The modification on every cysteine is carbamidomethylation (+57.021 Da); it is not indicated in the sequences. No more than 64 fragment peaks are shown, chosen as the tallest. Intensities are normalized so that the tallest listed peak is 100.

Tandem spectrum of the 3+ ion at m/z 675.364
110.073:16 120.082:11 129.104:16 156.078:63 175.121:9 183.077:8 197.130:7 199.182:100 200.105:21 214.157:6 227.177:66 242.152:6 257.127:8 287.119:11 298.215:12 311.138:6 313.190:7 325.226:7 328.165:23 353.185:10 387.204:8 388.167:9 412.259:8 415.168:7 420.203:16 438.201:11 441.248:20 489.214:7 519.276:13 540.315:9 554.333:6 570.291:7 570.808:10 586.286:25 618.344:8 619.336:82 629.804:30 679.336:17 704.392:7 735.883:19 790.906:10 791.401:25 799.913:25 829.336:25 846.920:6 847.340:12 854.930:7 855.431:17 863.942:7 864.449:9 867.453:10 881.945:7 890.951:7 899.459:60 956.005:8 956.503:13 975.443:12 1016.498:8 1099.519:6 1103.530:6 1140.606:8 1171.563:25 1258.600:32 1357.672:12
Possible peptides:
1. LLAQQLVSPVKWEQTM[Oxidation]H | 80%
2. LLAQQLVSPVKW[Oxidation]EQTMH | 20%
Same sequence; the site is what is uncertain.
Protein match: Malonyl-CoA-acyl carrier protein transacylase, mitochondrial (MCAT, Q8IVS2); Location: 315-331; Neutral mass: 2023.070 Da
Assignments (first sequence): [(199.182, "a2"), (227.177, "b2"), (156.078, "y1"), (899.459, "y15^2+"), (1258.600, "y10"), (629.804, "y10^2+"), (1171.563, "y9"), (799.913, "y13^2+"), (791.401, "y13-17^2+"), (586.286, "y9^2+"), (829.336, "y6-18"), (328.165, "AQQ internal"), (200.105, "AQ internal"), (441.248, "LAQQ internal"), (735.883, "y12^2+"), (679.336, "y11^2+"), (855.431, "y14-17^2+"), (110.073, "imm(H)"), (956.503, "y16^2+ 13C"), (975.443, "y7"), (1357.672, "y11"), (847.340, "y6"), (298.215, "b3"), (790.906, "y13-18^2+"), (864.449, "y14^2+ 13C"), (257.127, "QQ internal"), (956.005, "y16^2+"), (412.259, "SPVK internal"), (415.168, "y6-18^2+"), (863.942, "y14^2+"), (197.130, "PV internal"), (854.930, "y14-18^2+"), (325.226, "PVK internal"), (890.951, "y15-17^2+"), (313.190, "LAQ internal"), (554.333, "b5"), (214.157, "QL-28 internal"), (242.152, "QL internal")]

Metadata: Material from Homo sapiens was analysed. Precursor fragmentation: HCD.